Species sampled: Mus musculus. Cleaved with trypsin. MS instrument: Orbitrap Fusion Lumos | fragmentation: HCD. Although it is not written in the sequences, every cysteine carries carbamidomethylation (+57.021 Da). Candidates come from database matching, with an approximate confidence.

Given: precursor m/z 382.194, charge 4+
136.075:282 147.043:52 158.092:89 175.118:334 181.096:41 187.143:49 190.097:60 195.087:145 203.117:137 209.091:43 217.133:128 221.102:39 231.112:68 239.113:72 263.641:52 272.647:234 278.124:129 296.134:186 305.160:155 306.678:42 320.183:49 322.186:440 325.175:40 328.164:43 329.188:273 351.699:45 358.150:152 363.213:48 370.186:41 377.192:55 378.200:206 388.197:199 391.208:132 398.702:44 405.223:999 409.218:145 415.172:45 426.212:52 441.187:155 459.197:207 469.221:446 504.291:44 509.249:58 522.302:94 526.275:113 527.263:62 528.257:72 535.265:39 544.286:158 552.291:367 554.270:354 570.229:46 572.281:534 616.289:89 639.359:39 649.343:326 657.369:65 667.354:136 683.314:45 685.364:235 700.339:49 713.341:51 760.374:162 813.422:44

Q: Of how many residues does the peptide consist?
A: 12 residues long.

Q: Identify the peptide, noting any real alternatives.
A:
* YGHTLIQPFM[Oxidation]FR, probability 0.99

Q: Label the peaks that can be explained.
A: 136.075 imm. Y, 158.092 y1-NH3, 175.118 y1, 195.087 GH internal, 221.102 HT-H2O internal, 239.113 HT internal, 278.124 GHT-H2O internal, 296.134 GHT internal, 305.160 y2-NH3, 322.186 y2, 358.150 b3, 398.702 b7-NH3^2, 405.223 y3-CH4SO, 409.218 GHTL internal, 441.187 b4-H2O, 459.197 b4, 469.221 y3, 544.286 a5, 552.291 y4-CH4SO, 554.270 b5-H2O, 572.281 b5, 616.289 y4, 649.343 y5-CH4SO, 657.369 a6, 667.354 b6-H2O, 685.364 b6, 713.341 y5, 813.422 b7

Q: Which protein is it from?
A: Myeloperoxidase (Mpo, P11247), residues 474 to 485.